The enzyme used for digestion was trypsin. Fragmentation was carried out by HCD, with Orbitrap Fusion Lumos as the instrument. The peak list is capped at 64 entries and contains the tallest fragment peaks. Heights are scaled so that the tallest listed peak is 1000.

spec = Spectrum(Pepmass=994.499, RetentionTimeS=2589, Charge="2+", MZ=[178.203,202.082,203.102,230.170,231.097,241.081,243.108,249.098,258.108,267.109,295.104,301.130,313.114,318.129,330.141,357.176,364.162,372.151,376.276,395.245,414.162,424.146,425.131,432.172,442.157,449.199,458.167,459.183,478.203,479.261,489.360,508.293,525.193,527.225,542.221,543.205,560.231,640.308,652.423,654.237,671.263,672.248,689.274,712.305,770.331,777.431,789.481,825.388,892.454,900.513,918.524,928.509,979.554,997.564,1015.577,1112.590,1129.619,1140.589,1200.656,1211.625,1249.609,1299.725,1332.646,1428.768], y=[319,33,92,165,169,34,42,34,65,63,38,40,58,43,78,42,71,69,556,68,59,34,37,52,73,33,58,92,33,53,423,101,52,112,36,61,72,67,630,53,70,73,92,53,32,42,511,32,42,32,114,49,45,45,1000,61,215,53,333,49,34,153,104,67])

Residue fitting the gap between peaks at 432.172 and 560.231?
A difference of 128.059 is observed; it matches glutamine (Q), residue mass 128.059.

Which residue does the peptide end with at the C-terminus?
Lysine (K)

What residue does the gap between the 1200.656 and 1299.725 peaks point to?
A difference of 99.069 is observed; it matches valine (V), residue mass 99.068.

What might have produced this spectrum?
{"TESNQEVANPEHYIK[TMT6plex]": "99%"}

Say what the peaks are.
- 202.082: internal SN
- 203.102: a2
- 230.170: tag ion
- 231.097: b2
- 243.108: internal NQ
- 249.098: internal EH-H2O
- 258.108: internal QE
- 267.109: internal EH
- 301.130: internal HY
- 318.129: b3
- 330.141: internal SNQ
- 357.176: internal QEV
- 364.162: internal PEH
- 372.151: internal NQE
- 376.276: y1
- 414.162: b4-H2O
- 432.172: b4
- 459.183: internal ESNQ
- 478.203: internal NPEH
- 489.360: y2
- 527.225: internal PEHY
- 542.221: b5-H2O
- 543.205: b5-NH3
- 560.231: b5
- 640.308: internal PEHYI
- 652.423: y3
- 671.263: b6-H2O
- 672.248: b6-NH3
- 689.274: b6
- 770.331: b7-H2O
- 789.481: y4
- 900.513: y5-H2O
- 918.524: y5
- 997.564: y6-H2O
- 1015.577: y6
- 1112.590: y7-NH3
- 1129.619: y7
- 1200.656: y8
- 1299.725: y9
- 1428.768: y10

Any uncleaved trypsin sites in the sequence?
There are none.

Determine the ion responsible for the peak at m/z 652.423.
m/z 652.423 = y3; the last 3 residues (YIK), charge 1+.

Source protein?
Eukaryotic translation initiation factor 4E (Eif4e, P63073), residues 22 to 36.